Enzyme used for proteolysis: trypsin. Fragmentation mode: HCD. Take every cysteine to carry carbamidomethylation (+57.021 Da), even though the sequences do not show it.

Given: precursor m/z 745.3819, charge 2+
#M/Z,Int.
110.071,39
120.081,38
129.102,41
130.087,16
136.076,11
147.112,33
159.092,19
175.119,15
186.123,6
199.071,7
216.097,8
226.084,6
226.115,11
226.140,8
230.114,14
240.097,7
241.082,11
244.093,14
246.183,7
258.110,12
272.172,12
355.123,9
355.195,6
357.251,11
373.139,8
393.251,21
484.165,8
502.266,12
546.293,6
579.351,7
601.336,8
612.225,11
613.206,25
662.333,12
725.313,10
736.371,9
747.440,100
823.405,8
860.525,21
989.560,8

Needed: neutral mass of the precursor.
1488.749 Da, the result of (m/z minus 1.00728) times 2.

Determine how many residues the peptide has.
Peptide length = 13 residues.

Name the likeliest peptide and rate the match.
QEENEIPASVFVK
Posterior probability: 0.99

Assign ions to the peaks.
147.112: y1 | 246.183: y2 | 393.251: y3 | 579.351: y5 | 747.440: y7 | 860.525: y8 | 989.560: y9 | 258.110: b2 | 129.102: y1-H2O | 130.087: y1-NH3 | 240.097: b2-H2O | 241.082: b2-NH3 | 484.165: b4-NH3 | 612.225: b5-H2O | 613.206: b5-NH3 | 725.313: b6-H2O | 230.114: a2 | 736.371: parent-H2O^2 | 216.097: EN-CO internal | 226.084: EN-H2O internal | 244.093: EN internal | 355.123: EEN-H2O internal | 355.195: PASV internal | 373.139: EEN internal | 502.266: PASVF internal | 601.336: PASVFV internal | 120.081: immonium F

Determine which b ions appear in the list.
b2.

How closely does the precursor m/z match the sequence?
Theory gives m/z 745.3803; the error is then +2.2 ppm.

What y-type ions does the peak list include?
y1, y2, y3, y5, y7, y8 and y9.